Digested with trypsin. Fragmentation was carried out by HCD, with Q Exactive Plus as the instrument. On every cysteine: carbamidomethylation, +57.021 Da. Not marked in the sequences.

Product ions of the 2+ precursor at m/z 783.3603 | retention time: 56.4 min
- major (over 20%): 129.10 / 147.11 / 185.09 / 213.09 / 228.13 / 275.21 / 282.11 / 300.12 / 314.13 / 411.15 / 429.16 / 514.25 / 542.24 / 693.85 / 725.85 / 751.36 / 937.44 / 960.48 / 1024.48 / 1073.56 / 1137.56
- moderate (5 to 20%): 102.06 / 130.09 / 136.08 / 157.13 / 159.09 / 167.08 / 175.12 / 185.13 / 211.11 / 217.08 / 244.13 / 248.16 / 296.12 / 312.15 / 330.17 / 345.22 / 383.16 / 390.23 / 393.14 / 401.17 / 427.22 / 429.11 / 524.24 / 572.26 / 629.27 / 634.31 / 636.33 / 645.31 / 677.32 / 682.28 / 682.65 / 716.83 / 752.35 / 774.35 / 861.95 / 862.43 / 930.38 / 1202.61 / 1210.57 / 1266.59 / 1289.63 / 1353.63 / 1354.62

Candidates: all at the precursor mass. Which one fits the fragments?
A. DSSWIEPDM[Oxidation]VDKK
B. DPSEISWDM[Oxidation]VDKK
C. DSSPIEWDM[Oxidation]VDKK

DPSEISWDM[Oxidation]VDKK (B).

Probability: 0.99
Labelled peaks: E immonium 102.06; y1-18 129.10; y1-17 130.09; y1 147.11; W immonium 159.09; a2 185.09; b2 213.09; internal SE 217.08; internal DK 244.13; y2 275.21; b3-18 282.11; internal PSE-18 296.12; b3 300.12; internal SEI-18 312.15; internal PSE 314.13; internal SEI 330.17; y3 390.23; a4 401.17; b4-18 411.15; internal PSEI 427.22; b4 429.16; a5 514.25; b5-18 524.24; b5 542.24; b6 629.27; y5 636.33; y11^2 677.32; y12-64^2 693.85; y12^2 725.85; y6 751.36; prec-18^2 774.35; b8 930.38; y7 937.44; y8-64 960.48; y8 1024.48; y9-64 1073.56; y9 1137.56; y10-64 1202.61; y10 1266.59; y11-64 1289.63; y11 1353.63